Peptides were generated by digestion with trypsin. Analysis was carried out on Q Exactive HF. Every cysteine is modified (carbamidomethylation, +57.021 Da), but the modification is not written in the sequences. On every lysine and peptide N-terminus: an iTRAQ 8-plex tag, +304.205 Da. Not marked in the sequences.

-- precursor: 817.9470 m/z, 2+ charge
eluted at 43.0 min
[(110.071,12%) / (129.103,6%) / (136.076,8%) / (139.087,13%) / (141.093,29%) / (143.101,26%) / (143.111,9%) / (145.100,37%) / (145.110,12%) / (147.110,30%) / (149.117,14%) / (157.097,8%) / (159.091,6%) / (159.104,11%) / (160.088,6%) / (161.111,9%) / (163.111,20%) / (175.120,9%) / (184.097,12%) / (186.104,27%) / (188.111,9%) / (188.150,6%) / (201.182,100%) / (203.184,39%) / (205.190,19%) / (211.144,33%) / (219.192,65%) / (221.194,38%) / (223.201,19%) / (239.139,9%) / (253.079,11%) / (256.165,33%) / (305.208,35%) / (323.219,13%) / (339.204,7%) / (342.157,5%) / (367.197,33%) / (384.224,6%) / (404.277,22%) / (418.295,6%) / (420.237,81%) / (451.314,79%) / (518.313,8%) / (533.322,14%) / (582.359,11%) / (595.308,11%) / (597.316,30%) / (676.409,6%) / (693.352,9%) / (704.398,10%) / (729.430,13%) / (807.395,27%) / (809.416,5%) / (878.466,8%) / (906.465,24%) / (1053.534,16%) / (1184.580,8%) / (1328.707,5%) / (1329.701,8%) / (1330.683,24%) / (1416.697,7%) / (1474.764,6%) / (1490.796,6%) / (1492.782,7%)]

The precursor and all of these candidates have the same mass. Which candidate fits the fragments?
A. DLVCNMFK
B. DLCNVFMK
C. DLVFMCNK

The peptide is DLCNVFMK (B).

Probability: 0.99
Fragment annotation:
420.24 → b1
451.31 → y1
533.32 → b2
582.36 → y2
693.35 → b3
729.43 → y3
807.40 → b4
878.47 → a5
906.47 → b5
1053.53 → b6
1184.58 → b7